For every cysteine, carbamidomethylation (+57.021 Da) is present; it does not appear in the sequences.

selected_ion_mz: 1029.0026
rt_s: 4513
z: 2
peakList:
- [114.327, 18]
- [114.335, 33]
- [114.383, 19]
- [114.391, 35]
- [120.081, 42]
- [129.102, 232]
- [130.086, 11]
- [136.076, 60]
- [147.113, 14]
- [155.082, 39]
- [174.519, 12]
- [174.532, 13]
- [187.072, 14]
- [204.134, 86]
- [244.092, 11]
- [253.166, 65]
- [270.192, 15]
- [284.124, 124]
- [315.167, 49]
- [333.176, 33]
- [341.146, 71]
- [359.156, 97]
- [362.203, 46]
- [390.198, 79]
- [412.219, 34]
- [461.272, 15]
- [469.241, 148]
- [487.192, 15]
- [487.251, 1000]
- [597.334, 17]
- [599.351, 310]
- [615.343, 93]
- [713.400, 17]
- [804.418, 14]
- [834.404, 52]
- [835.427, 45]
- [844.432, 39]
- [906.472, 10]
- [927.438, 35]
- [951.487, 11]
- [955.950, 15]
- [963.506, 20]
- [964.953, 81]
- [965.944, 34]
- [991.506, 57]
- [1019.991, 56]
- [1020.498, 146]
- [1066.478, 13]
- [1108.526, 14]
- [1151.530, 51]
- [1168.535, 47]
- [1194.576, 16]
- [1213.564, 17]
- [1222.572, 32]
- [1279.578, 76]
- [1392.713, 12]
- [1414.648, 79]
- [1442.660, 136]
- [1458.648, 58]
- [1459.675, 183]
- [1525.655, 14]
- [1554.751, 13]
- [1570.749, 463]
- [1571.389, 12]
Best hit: IRITDNMFCAGYKPGEGK
Confidence in the match: 99%
Could also be: none found
Chemical formula: C89H141N25O27S2; Calculated monoisotopic mass: 2055.9870 Da; Intensity explained: 82%; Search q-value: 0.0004; Protein's organism: Bos taurus; Observed mass: 2055.991 Da; Residues whose order the peaks leave open: I1-R2, I3-D5
Fragment assignments: 147.11 y1 | 204.13 y2 | 333.18 y3 | 390.20 y4 | 487.25 y5 | 615.34 y6 | 835.43 y8 | 906.47 y9 | 1213.56 y11 | 1458.65 y13 | 270.19 b2 | 599.35 b5 | 713.40 b6 | 844.43 b7 | 991.51 b8 | 1151.53 b9 | 1222.57 b10 | 1279.58 b11 | 1442.66 b12 | 1570.75 b13 | 834.40 b14++ | 927.44 b16++ | 955.95 b17++ | 129.10 y1-H2O | 130.09 y1-NH3 | 315.17 y3-H2O | 469.24 y5-H2O | 597.33 y6-H2O | 253.17 b2-NH3 | 963.51 a8 | 1194.58 a10 | 1019.99 p-H2O++ | 1020.50 p-NH3++ | 155.08 internal-PG | 187.07 internal-GE | 244.09 internal-GEG | 284.12 internal-PGE | 341.15 internal-PGEG | 412.22 internal-KPGE | 120.08 immonium F | 136.08 immonium Y
Another precursor seems to contribute: FSGELNNEGCFSQQVNTK, charge 2, m/z 1029.97; its peaks: 362.20 y3 | 461.27 y4 | 804.42 y7 | 951.49 y8 | 1168.54 y10

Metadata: Species in the dataset: Homo sapiens and Mus musculus. Recorded for this sample: material: exosomes from cell culture supernatant; extract: sequential ultracentrifugation, tryptic digest. Cleaved with trypsin. Acquired with HCD fragmentation.